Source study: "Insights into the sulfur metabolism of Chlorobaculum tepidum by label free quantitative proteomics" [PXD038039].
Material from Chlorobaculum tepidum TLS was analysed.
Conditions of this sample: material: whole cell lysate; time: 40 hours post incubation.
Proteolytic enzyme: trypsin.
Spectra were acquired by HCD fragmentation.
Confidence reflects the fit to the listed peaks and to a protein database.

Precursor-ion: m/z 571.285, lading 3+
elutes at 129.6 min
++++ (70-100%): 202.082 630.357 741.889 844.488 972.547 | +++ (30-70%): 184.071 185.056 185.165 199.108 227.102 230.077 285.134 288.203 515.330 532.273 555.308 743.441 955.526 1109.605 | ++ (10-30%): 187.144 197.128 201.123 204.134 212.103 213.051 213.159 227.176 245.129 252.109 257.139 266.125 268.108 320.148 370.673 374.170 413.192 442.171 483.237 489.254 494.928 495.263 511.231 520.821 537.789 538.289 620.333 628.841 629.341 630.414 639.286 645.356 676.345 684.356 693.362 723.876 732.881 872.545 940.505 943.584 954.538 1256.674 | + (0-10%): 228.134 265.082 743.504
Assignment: NDPEFHQTLDNLLR
Estimated confidence: 99%
Theoretical neutral mass: 1710.8325 Da | Share of listed intensity explained: 69% | From protein: Tryptophan synthase beta chain (trpB-1, Q8KF11) | Location: 44-57 | Measured neutral mass: 1710.833 Da | Order not shown by the fragments: N1-D2, N11-L12, L13-R14
Interpreted peaks: internal PE-CO 199.108 | a2 202.082 | b2-NH3 213.051 | internal PE 227.102 | internal LL 227.176 | internal NL 228.134 | b2 230.077 | internal FH-CO 257.139 | internal HQ 266.125 | internal FH 285.134 | y2 288.203 | internal PEF 374.170 | internal FHQ 413.192 | y12(3+) 494.928 | y12(3+) 13C 495.263 | internal PEFH 511.231 | y4 515.330 | y9(2+) 555.308 | y10-NH3(2+) 620.333 | y10(2+) 628.841 | y10(2+) 13C 629.341 | y5 630.357 | internal PEFHQ 639.286 | y11-H2O(2+) 684.356 | y11(2+) 693.362 | y12-H2O(2+) 732.881 | y12(2+) 741.889 | y6 743.441 | y7 844.488 | y8-H2O 954.538 | y8-NH3 955.526 | y8 972.547 | y9 1109.605 | y10 1256.674